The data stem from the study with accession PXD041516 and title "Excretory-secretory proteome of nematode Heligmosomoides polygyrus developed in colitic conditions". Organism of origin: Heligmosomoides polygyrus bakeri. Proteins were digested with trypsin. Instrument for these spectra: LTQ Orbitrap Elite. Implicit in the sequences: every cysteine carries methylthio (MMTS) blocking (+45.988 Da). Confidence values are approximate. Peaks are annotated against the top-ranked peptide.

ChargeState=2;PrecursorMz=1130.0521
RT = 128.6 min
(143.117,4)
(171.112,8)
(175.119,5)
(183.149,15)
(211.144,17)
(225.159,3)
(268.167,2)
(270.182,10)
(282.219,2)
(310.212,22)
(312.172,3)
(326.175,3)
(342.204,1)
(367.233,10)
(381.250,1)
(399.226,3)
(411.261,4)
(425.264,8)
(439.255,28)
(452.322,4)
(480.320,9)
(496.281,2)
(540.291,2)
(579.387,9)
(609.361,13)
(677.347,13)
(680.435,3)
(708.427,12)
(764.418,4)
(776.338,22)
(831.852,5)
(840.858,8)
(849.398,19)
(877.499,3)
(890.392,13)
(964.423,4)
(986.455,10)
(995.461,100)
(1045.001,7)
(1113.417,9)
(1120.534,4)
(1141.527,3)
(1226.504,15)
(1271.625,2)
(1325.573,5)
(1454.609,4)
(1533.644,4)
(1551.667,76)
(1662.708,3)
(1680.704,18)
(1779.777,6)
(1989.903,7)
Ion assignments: 175.119 [y(1) +R] | 425.264 [y(3) +LH] | 540.291 [y(4) +D] | 677.347 [y(5) +H] | 849.398 [y(7) +GD] | 964.423 [y(8) +D] | 1113.417 [y(9) +C] | 1226.504 [y(10) +L] | 1325.573 [y(11) +V] | 1454.609 [y(12) +E] | 1551.667 [y(13) +P] | 776.338 [y(13)++] | 1680.704 [y(14) +E] | 840.858 [y(14)++] | 1779.777 [y(15) +V] | 890.392 [y(15)++] | 1989.903 [y(17) +PI] | 995.461 [y(17)++] | 1045.001 [y(18)++ +V] | 171.112 [b(2) +GL] | 270.182 [b(3) +V] | 367.233 [b(4) +P] | 480.320 [b(5) +I] | 579.387 [b(6) +V] | 708.427 [b(7) +E] | 1533.644 [y(13)-H2O] | 1662.708 [y(14)-H2O] | 831.852 [y(14)-H2O++] | 986.455 [y(17)-H2O++] | 143.117 [a(2)] | 452.322 [a(5)] | 680.435 [a(7)] | 183.149 [int. PI-CO] | 211.144 [int. PI] | 310.212 [int. LVP] | 342.204 [int. IVE] | 439.255 [int. PIVE]
Call: GLVPIVEPEVLCDGDHDLHR
Certainty: 99%
Other contenders: -
PTMs: only the fixed ones; Elemental formula: C97H155N27O31S2; Monoisotopic mass: 2258.0824 Da; Precursor error: +3.2 ppm; Matched intensity: 91%; Cleavages seen: 16 of 19; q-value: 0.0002; Precursor neutral mass: 2258.090 Da; Specificity: one end was not made by the enzyme; Residues the ladder does not order: G1-L2, G14-D15, L18-H19